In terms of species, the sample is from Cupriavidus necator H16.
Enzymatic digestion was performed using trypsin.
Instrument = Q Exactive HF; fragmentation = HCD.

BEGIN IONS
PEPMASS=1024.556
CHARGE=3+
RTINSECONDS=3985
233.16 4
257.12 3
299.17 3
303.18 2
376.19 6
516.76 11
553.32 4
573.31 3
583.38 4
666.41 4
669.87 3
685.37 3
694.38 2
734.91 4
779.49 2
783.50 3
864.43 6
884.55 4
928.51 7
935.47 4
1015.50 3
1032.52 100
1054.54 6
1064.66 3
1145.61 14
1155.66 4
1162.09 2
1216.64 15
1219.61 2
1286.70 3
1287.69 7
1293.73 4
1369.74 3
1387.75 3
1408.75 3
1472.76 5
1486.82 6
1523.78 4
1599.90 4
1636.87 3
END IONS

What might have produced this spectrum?
KIDLLSLTN(+0.98)GVMTVLGQAALPAGNYQQVR [good]

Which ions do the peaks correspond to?
864.43 (y7); 935.47 (y8); 1032.52 (y9); 516.76 (y9 2+); 1145.61 (y10); 573.31 (y10 2+); 1216.64 (y11); 1287.69 (y12); 1472.76 (y14); 583.38 (b5); 783.50 (b7); 884.55 (b8); 1155.66 (b11); 1286.70 (b12); 1387.75 (b13); 694.38 (b13 2+); 1486.82 (b14); 1599.90 (b15); 928.51 (b18 2+); 1015.50 (y9-NH3); 1369.74 (b13-H2O); 685.37 (b13-H2O 2+); 734.91 (b14-H2O 2+); 257.12 (int. QQ); 299.17 (int. LGQ)